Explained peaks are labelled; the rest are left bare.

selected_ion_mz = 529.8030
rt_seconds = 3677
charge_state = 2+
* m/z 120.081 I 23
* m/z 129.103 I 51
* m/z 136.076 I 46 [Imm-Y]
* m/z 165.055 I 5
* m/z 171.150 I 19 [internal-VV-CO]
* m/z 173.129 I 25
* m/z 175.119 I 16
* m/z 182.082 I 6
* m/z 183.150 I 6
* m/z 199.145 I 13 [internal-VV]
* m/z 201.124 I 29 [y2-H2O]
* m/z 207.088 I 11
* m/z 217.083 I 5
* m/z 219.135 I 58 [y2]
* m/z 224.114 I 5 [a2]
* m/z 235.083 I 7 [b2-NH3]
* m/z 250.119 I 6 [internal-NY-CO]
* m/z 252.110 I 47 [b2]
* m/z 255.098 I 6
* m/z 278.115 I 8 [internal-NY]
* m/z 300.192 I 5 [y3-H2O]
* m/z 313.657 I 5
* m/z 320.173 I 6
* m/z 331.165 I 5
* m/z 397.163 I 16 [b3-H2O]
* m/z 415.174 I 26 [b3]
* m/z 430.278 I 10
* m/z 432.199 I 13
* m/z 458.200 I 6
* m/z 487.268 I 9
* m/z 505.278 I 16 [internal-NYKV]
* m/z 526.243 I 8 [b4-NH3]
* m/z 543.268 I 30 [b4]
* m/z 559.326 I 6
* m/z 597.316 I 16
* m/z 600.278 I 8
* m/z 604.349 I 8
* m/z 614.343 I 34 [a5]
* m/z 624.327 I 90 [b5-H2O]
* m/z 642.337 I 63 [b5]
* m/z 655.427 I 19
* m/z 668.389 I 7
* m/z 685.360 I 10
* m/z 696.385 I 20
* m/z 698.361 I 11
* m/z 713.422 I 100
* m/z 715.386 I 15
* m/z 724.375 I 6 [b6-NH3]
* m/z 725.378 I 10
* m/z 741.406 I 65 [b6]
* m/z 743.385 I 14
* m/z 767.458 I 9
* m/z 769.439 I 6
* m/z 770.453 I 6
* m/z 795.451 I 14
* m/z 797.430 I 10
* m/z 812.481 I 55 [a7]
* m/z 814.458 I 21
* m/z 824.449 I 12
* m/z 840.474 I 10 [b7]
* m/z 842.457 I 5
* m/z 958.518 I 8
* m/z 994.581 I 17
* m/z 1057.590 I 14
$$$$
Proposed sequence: HNYKVVVTV
How sure: 0.99
Other candidates: nothing close
Calculated mass: 1057.5920 Da
Mass error: -0.5 ppm
Intensity explained: 53%
Bonds covered: 6 of 8
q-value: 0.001
Taxon: Homo sapiens
Measured neutral mass: 1057.591 Da

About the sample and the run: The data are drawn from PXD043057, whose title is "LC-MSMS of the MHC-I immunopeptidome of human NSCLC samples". The sample was sourced from Homo sapiens. The analysis was done without digesting the sample with a protease. The measurements were made on orbitrap.